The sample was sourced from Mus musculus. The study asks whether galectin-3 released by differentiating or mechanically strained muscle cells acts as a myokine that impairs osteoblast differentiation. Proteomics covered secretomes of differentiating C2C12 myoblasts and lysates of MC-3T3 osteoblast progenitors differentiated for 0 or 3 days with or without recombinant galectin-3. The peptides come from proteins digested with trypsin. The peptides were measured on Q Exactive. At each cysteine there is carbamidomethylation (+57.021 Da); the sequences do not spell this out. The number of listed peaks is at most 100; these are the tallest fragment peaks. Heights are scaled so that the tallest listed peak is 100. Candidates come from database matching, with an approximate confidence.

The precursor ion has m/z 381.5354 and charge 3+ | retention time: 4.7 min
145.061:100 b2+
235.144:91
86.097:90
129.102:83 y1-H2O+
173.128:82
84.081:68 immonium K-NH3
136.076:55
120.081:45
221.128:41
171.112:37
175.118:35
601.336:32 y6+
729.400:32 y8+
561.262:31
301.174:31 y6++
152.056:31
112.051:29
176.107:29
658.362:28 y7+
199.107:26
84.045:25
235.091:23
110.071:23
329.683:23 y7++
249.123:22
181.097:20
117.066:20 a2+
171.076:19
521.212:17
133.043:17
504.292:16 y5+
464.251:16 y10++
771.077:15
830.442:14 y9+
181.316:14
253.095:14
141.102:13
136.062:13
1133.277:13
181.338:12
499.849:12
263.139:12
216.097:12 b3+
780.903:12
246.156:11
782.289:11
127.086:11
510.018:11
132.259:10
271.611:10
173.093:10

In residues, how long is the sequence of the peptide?
Length: 13 residues.

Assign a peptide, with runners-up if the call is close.
SGAPTAGPGSRGK (prob. 99%)

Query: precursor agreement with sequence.
The m/z calculates to 381.5353, so the error is +0.3 ppm.